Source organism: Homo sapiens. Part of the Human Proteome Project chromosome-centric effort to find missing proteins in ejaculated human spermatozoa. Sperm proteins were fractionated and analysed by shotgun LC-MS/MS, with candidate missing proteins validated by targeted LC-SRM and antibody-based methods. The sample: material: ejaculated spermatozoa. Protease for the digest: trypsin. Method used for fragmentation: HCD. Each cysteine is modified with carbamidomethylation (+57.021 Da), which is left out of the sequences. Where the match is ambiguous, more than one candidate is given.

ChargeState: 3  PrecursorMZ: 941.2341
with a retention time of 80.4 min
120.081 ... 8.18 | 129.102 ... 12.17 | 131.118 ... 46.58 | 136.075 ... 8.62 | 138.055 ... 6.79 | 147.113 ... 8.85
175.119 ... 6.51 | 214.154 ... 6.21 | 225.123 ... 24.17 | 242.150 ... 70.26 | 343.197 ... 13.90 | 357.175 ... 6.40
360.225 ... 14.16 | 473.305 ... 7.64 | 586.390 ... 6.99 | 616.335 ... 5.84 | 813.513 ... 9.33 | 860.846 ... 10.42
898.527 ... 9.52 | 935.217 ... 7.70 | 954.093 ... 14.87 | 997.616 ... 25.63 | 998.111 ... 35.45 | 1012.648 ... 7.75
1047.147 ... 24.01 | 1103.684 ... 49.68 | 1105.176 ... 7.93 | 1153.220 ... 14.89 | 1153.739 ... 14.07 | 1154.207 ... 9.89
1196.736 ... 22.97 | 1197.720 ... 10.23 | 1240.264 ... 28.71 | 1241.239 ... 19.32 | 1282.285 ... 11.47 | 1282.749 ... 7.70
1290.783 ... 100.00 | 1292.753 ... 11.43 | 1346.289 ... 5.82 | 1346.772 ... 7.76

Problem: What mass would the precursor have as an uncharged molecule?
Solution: Take the m/z, subtract 1.00728, multiply what remains by 3, and you get 2820.680 Da.

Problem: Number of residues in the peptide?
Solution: 28 residues.

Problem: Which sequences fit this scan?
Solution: LQTSSVLVSGLRGLGVEIAKNIILGGVK
How sure: confident

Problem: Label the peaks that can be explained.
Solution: {"1290.78": "y26(2+)", "242.15": "b2", "1103.68": "y22(2+)", "998.11": "y20(2+) M+1", "1240.26": "y25(2+)", "997.62": "y20(2+)", "225.12": "b2-NH3", "1047.15": "y21(2+)", "1196.74": "y24(2+)", "1153.22": "y23(2+)", "954.09": "y19(2+)", "360.23": "y4", "343.20": "b3", "129.10": "y1-H2O", "813.51": "y8", "147.11": "y1", "1012.65": "y10", "935.22": "prec-H2O(3+)", "473.31": "y5", "586.39": "y6", "214.15": "a2", "616.34": "b6", "1346.29": "y27-NH3(2+)"}

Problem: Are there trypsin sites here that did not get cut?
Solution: 2 missed, following R12 and K20.

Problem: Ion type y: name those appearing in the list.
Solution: y1, y4, y5, y6, y8, y10, y19, y20, y21, y22, y23, y24, y25 and y26.